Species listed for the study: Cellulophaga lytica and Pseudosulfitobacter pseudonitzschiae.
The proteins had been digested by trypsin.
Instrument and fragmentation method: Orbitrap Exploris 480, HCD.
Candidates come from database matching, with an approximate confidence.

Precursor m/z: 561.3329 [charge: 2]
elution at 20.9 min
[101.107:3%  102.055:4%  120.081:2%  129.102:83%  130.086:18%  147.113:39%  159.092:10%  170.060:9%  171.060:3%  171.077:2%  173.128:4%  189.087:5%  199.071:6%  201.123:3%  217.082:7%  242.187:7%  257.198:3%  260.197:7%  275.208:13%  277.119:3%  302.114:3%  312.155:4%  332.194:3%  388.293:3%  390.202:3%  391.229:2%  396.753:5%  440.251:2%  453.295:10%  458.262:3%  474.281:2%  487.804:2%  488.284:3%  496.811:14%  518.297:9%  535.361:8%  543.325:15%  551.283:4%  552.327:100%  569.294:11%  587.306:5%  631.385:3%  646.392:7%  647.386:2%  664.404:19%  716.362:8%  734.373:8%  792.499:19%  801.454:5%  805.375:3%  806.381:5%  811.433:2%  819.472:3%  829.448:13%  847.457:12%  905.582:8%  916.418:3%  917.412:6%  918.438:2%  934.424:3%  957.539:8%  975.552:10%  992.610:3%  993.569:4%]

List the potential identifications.
1. ESLKEFLKK | 0.99

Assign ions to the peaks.
552.327 (precursor-H2O++), 129.102 (y1-H2O), 147.113 (y1), 664.404 (y5), 792.499 (y6), 130.086 (y1-NH3), 496.811 (y8++), 829.448 (b7-H2O), 275.208 (y2), 847.457 (b7), 569.294 (b5-H2O), 975.552 (b8), 453.295 (y7++), 518.297 (int LKEF), 535.361 (y4), 905.582 (y7), 734.373 (b6), 716.362 (b6-H2O), 957.539 (b8-H2O), 217.082 (b2), 242.187 (int LK), 646.392 (y5-H2O), 199.071 (b2-H2O), 587.306 (b5), 189.087 (a2), 396.753 (y6++), 102.055 (a1), 173.128 (int SL-CO), 312.155 (b3-H2O), 257.198 (y2-H2O), 390.202 (int EFL), 277.119 (int EF), 488.284 (b8++), 388.293 (y3), 201.123 (int SL), 101.107 (imm(K)), 992.610 (y8), 458.262 (b4), 487.804 (y8-H2O++), 120.081 (imm(F)), 440.251 (b4-H2O)